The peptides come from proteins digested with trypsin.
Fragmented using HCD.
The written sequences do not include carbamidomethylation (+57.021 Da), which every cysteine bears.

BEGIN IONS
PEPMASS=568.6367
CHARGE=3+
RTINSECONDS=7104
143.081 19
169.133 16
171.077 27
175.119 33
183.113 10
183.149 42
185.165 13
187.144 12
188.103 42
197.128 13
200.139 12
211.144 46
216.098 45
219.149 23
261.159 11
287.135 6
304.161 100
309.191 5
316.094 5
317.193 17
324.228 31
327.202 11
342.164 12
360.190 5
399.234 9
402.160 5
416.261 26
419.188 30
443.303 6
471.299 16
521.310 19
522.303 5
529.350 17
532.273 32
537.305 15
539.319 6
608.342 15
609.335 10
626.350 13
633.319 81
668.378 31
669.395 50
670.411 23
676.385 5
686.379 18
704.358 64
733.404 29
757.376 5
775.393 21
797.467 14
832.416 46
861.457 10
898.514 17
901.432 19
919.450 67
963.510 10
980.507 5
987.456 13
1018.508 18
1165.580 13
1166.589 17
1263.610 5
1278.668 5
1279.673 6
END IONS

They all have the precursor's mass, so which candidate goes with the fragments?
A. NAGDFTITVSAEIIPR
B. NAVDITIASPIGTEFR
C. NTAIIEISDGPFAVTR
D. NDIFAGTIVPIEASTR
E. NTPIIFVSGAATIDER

E, sequence NTPIIFVSGAATIDER. Matched b and y ions stand at 2 for A, 1 for B, 3 for C, 2 for D and 14 for E.

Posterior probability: 99%
Fragment assignments: 175.119 (y1) | 304.161 (y2) | 419.188 (y3) | 532.273 (y4) | 633.319 (y5) | 704.358 (y6) | 775.393 (y7) | 832.416 (y8) | 919.450 (y9) | 1018.508 (y10) | 1165.580 (y11) | 1278.668 (y12) | 216.098 (b2) | 539.319 (b5) | 287.135 (y2-NH3) | 402.160 (y3-NH3) | 757.376 (y7-H2O) | 901.432 (y9-H2O) | 521.310 (b5-H2O) | 668.378 (b6-H2O) | 188.103 (a2) | 143.081 (int(AA)) | 183.149 (int(PI-CO)) | 211.144 (int(PI)) | 261.159 (int(IF)) | 324.228 (int(PII)) | 471.299 (int(PIIF)) | 1166.589 (y11 13C) | 1279.673 (y12 13C)
Another precursor seems to contribute: QVVIDAITQGM(ox)LVAAR [z=3] - 317.193 (y3) | 327.202 (b3) | 416.261 (y4) | 626.350 (b6) | 676.385 (y6) | 733.404 (y7) | 861.457 (y8)